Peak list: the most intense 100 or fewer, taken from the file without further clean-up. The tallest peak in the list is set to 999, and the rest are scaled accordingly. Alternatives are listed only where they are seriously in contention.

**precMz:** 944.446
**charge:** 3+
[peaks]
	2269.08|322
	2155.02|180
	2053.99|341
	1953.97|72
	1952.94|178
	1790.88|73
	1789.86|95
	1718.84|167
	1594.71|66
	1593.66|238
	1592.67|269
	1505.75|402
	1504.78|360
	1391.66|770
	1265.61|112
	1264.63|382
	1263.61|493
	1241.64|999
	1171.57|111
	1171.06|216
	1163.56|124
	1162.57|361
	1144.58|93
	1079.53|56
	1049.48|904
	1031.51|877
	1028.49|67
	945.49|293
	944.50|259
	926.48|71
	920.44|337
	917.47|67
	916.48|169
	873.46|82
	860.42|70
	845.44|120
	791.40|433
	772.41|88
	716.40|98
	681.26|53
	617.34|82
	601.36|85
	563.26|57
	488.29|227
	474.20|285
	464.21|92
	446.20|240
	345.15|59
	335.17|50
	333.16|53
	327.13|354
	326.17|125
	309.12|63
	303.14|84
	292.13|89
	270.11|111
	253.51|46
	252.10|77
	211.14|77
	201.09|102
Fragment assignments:
201.09  b2
270.11  b3-H2O
292.13  SGF internal
327.13  b4-H2O
345.15  b4
474.20  b5-H2O
488.29  y5
617.34  y6
791.40  y8
920.44  y9
1049.48  y10
1144.58  y11-H2O
1162.57  y11
1263.61  y12
1391.66  y13
1504.78  y14
1718.84  y16
1789.86  y17
1952.94  y18
2053.99  y19
2155.02  y20
2269.08  y21
Peptide call: EASGFANTTYADVLQTIEESSEGGAKR
Chance of being right: 99%
Modified residues: none
Elemental formula: C119H187N33O47
Cleavages seen: 17 of 26
Observed mass: 2830.316 Da

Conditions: Taxonomy: Verticillium dahliae JR2. Sample conditions: strain: JR2; material: mycelium; medium: potato dextrose medium; time: 72 h growth; extract: GFP-Trap affinity pull-down. Proteins were digested with trypsin. Spectra from Q Exactive HF. Fragment peaks have been charge-reduced to 1+ wherever their charge could be determined.